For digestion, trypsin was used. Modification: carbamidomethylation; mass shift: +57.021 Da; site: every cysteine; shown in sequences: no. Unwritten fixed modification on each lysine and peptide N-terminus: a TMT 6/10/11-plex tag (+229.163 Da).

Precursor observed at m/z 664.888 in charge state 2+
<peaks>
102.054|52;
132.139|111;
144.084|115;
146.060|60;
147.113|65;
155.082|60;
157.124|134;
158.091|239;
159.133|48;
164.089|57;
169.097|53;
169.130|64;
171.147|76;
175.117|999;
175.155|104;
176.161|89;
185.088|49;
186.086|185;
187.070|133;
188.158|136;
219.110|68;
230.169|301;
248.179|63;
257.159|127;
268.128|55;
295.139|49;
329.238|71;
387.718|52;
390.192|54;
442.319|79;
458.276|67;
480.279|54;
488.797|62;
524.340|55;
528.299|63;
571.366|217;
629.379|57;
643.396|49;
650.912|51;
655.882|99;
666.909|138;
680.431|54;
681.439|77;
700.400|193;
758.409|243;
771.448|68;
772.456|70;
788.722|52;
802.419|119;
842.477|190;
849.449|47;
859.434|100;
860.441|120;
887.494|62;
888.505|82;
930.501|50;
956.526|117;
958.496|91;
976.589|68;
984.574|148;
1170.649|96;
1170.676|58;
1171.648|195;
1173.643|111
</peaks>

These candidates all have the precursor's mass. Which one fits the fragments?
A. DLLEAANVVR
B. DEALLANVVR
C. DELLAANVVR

Answer: A

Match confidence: confident, 99%
Ions assigned: 175.117 = y1, 629.379 = y6, 758.409 = y7, 984.574 = y9, 458.276 = b2, 571.366 = b3, 700.400 = b4, 771.448 = b5, 842.477 = b6, 956.526 = b7, 158.091 = y1-NH3, 257.159 = y2-NH3, 655.882 = precursor-H2O²⁺, 102.054 = immonium E, 230.169 = intact tag